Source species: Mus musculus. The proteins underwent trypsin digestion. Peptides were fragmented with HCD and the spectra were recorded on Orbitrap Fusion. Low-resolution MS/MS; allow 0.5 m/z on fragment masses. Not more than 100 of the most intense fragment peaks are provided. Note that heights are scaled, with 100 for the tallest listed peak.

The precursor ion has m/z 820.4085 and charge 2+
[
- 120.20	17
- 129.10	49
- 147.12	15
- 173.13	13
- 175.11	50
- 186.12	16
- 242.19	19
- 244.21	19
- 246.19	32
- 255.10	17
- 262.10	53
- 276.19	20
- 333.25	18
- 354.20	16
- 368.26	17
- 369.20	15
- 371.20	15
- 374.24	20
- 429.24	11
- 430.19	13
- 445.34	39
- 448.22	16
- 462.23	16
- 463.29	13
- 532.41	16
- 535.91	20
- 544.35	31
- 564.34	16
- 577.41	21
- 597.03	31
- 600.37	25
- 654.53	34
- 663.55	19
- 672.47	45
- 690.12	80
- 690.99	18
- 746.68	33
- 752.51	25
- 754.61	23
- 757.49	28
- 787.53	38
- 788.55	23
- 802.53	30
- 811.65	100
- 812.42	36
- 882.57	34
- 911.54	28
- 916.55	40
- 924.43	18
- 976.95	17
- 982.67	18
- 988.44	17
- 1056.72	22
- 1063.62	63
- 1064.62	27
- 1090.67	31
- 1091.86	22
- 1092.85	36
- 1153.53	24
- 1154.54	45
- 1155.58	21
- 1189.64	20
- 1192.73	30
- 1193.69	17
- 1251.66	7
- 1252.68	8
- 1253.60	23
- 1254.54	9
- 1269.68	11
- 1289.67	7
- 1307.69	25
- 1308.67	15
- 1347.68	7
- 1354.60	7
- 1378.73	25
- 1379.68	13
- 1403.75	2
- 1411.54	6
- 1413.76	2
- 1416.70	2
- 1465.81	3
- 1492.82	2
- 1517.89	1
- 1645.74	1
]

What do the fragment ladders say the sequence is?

Given a precursor m/z of 820.4085 and a charge of 2+, the neutral mass equals 1638.802 Da.

Reading the y ions from the C-terminus, with water plus a proton (19.018) as the start:
y1 175.11: +156.09 = R
y3 374.24: +199.13 = possibly A + K/Q (order not shown)
y4 445.34: +71.10 = A
y5 544.35: +99.01 = V
y6 672.47: +128.12 = K/Q
y7 787.53: +115.06 = D
y8 916.55: +129.02 = E
y9 1063.62: +147.07 = F
y10 1192.73: +129.11 = E
y11 1307.69: +114.96 = D
y12 1378.73: +71.04 = A
y13 1492.82: +114.09 = N
Taking the last y ion from MH+ leaves 146.99 = F

b series, reading in from the N-terminus, initial value a proton (1.007):
b2 262.10: +261.09 = possibly F + N, or M(+15.99) + N (order not shown)
b3 333.25: +71.15 = A
b4 448.22: +114.97 = D
b 1465.81: +1017.59 = a gap (residues unknown)
Taking water and the last b ion from MH+ leaves 155.99 = R

The steps fix FNADEFED(K/Q)VA[199.13 Da]R, where a mass stands for residues that they leave open.

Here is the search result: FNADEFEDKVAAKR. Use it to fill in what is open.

Gap 199.13 -> AK (199.132)
Whole peptide: calculated 1638.800 Da, measured 1638.802.

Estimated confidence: firm
Peaks accounted for:
175.11	y1
244.21	b2-H2O
262.10	b2
333.25	b3
374.24	y3
430.19	b4-H2O
445.34	y4
448.22	b4
532.41	y9 2+
544.35	y5
597.03	y10 2+
654.53	y11 2+ or y6-H2O
672.47	y6
690.12	y12 2+
787.53	y7
788.55	y7 isotope
811.65	precursor-H2O 2+
916.55	y8
1063.62	y9
1064.62	y9 isotope
1192.73	y10
1193.69	y10 isotope
1289.67	y11-H2O
1307.69	y11
1308.67	y11 isotope
1378.73	y12
1379.68	y12 isotope
1465.81	b13
1492.82	y13